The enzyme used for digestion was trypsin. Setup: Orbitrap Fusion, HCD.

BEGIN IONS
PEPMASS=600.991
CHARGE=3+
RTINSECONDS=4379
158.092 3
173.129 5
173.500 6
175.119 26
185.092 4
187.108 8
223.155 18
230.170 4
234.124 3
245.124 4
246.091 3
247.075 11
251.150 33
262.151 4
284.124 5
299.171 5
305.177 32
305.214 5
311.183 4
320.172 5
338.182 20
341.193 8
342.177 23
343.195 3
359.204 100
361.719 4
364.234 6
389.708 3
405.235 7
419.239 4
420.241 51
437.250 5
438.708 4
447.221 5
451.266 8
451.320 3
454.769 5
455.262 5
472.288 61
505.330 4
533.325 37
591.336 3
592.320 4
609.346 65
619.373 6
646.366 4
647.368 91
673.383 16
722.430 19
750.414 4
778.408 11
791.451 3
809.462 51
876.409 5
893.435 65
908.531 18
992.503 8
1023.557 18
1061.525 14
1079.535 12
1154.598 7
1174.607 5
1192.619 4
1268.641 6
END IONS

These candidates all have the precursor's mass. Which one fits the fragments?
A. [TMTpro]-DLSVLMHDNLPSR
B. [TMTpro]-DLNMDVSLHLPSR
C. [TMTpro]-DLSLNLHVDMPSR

Pick B, [TMTpro]-DLNMDVSLHLPSR. The b and y ions that match come to 7 for A, 23 for B and 6 for C.

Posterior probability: 99%
Peaks accounted for: 359.204 is y3+, 647.368 is b3+, 893.435 is b5+, 609.346 is y5+, 472.288 is y4+, 809.462 is y7+, 420.241 is b1+, 533.325 is b2+, 251.150 is LH internal, 305.177 is y5++, 175.119 is y1+, 342.177 is y3-NH3+, 338.182 is SLH internal, 722.430 is y6+, 223.155 is LH-CO internal, 908.531 is y8+, 1023.557 is y9+, 1061.525 is b7-H2O+, 1079.535 is b7+, 778.408 is b4+, 247.075 is MD internal, 187.108 is VS internal, 341.193 is y3-H2O+, 451.266 is SLHL internal, 992.503 is b6+, 405.235 is y7++, 1154.598 is y10+, 619.373 is a3+, 364.234 is LHL internal, 1268.641 is y11+, 454.769 is y8++, 305.214 is intact tag, 437.250 is VSLH internal, 320.172 is SLH-H2O internal, 876.409 is b5-NH3+, 1174.607 is b8-H2O+, 455.262 is y4-NH3+, 361.719 is y6++, 262.151 is y2+, 592.320 is y5-NH3+, 245.124 is y2-NH3+, 505.330 is a2+, 750.414 is a4+, 185.092 is PS internal, 1192.619 is b8+, 791.451 is y7-H2O+, 591.336 is y5-H2O+, 246.091 is NM internal, 158.092 is y1-NH3+